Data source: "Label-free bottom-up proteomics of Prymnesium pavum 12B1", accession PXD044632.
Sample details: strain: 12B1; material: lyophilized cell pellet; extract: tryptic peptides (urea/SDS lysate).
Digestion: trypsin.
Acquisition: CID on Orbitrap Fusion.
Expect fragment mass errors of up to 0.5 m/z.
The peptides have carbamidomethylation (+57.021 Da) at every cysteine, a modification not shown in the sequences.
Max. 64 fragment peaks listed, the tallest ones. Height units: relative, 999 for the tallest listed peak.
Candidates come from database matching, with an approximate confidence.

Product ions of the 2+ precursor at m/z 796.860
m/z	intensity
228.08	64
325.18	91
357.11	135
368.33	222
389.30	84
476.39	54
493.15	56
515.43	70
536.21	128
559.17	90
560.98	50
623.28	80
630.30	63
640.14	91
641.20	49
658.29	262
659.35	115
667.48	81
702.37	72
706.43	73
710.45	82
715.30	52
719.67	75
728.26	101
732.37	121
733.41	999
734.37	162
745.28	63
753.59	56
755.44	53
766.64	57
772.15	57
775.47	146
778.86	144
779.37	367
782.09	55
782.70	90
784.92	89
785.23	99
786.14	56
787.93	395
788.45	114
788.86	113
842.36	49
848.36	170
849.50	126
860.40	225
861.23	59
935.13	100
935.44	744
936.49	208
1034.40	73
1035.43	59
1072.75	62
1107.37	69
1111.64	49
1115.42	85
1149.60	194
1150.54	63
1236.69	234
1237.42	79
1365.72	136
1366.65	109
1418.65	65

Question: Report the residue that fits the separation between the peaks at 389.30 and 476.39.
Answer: Delta = 87.09; match: serine (S) (residue mass 87.03).

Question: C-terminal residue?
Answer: The residue is arginine (R).

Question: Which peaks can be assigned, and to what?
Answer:
y3 389.30
y4 476.39
y6 733.41
y7 848.36
y8 935.44
y9 1034.40
y10 1149.60
y11 1236.69
y12 1365.72
b2 228.08
b3 357.11
b5 559.17
b6 658.29
b7 745.28
b8 860.40
b13 1418.65
y6-H2O 715.30
b6-H2O 640.14
b7-NH3 728.26
b8-H2O 842.36
a6 630.30
p-H2O++ 787.93
b6 iso1 659.35
y6 iso1 734.37
b8 iso1 861.23
y8 iso1 936.49
y9 iso1 1035.43
y10 iso1 1150.54
y12 iso1 1366.65

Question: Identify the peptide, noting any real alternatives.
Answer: NIESDVSDPCSTLR (prob. 0.99)